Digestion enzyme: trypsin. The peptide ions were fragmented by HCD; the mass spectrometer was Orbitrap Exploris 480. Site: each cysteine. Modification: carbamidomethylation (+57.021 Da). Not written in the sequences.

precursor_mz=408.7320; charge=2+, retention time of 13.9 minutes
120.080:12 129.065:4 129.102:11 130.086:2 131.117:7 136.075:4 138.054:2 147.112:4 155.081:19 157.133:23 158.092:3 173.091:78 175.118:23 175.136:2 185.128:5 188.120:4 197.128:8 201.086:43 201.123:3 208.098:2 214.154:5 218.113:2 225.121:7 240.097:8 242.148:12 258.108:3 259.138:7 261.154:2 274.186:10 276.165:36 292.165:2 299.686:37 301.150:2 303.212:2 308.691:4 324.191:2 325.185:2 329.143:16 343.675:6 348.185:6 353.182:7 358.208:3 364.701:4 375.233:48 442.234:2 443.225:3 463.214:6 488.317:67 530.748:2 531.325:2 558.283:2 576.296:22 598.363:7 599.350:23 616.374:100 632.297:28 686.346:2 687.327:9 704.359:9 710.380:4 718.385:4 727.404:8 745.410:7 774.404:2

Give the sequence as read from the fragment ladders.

The precursor at m/z 408.7320, charge 2+, has a neutral mass of 815.449 Da.

y-ion series, C-terminus onward, starting at 19.018 (water plus a proton):
y1 175.118: +156.100 = R
y2 276.165: +101.047 = T
y3 375.233: +99.068 = V
y4 488.317: +113.084 = L/I
y5 616.374: +128.057 = Q
y6 745.410: +129.036 = E
From the last y ion to the whole peptide (MH+): 71.05 = A

b series, N-terminal residue first, counted from a proton (1.007):
b2 201.086: +200.079 = perhaps A + E (order unknown)
b3 329.143: +128.057 = Q

The peptide that matches is AEQLVTR, with a calculated mass of 815.450 Da. Note that the steps do not separate L from I.

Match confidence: high
Annotation: 158.09 = y1-NH3 | 173.09 = a2 | 175.12 = y1 | 201.09 = b2 | 201.12 = int(VT) | 214.15 = int(QL-CO) | 240.10 = int(EQ-H2O) | 242.15 = int(QL) | 258.11 = int(EQ) | 259.14 = y2-NH3 | 276.17 = y2 | 299.69 = y5-H2O 2+ | 301.15 = a3 | 308.69 = y5 2+ | 329.14 = b3 | 358.21 = y3-NH3 | 364.70 = y6-NH3 2+ | 375.23 = y3 | 488.32 = y4 | 598.36 = y5-H2O | 599.35 = y5-NH3 | 616.37 = y5 | 727.40 = y6-H2O | 745.41 = y6